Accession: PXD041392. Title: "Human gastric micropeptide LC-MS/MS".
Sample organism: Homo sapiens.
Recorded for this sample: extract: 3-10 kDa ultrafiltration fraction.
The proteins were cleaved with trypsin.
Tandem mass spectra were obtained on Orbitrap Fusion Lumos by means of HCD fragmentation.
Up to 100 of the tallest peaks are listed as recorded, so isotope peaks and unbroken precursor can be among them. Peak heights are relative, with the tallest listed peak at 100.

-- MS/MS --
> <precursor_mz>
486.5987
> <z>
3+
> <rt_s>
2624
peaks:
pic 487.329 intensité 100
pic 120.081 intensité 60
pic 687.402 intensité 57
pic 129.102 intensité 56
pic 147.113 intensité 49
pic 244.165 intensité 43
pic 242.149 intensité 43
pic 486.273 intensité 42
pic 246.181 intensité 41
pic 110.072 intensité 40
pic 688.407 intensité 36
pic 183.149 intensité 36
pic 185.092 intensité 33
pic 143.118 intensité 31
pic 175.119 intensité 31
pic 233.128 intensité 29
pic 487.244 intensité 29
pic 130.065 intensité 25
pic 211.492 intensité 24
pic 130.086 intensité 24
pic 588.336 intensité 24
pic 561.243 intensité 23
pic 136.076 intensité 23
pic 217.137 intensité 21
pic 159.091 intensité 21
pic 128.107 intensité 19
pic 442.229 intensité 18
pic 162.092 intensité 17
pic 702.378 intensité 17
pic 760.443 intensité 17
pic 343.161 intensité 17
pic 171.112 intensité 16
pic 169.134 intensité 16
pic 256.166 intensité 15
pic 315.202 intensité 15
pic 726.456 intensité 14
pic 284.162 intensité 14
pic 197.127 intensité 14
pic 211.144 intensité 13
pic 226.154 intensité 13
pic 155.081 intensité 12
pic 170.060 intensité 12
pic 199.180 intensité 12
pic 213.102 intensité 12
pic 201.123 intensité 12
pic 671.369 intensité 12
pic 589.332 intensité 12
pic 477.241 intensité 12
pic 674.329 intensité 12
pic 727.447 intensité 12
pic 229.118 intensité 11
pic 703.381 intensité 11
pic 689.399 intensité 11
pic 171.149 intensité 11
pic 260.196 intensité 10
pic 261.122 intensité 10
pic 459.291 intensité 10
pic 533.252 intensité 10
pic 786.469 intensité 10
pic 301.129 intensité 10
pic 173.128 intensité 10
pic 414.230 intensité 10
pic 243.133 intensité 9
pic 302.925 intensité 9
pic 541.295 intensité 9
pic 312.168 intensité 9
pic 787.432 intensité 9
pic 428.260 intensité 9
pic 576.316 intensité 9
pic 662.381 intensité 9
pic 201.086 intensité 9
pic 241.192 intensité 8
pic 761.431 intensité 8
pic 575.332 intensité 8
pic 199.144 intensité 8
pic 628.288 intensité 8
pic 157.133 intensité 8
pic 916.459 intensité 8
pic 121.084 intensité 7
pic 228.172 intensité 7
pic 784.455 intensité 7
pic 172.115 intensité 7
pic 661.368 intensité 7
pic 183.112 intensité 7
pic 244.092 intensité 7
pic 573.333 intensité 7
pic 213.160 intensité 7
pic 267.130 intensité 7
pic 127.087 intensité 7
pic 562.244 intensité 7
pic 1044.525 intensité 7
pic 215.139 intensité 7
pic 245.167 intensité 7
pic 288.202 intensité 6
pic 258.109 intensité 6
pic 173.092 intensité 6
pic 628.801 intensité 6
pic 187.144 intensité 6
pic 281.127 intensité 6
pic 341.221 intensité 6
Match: [Delta:H(2)C(2)]-AYYHLLEQVAPK
How sure: 85%
Also possible: anything else, probability 15%
Modifications: an acetaldehyde adduct on the N-terminus
Monoisotopic mass: 1456.7715 Da
Mass error: +1.9 ppm
Bonds covered: 9 of 11
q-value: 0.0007
Protein: Plastin-2 (LCP1, P13796)
Residues: 298-309
Neutral mass: 1456.774 Da
Interpreted peaks: y1 at 147.113, y2 at 244.165, y3 at 315.202, y6 at 671.369, y7 at 784.455, b2 at 261.122, b4 at 561.243, b4++ at 281.127, b5 at 674.329, b7 at 916.459, b8 at 1044.525, y1-H2O at 129.102, y1-NH3 at 130.086, y2-H2O at 226.154, a2 at 233.128, a4 at 533.252, immonium H at 110.072, immonium Y at 136.076, y2 isotope at 245.167, b4 isotope at 562.244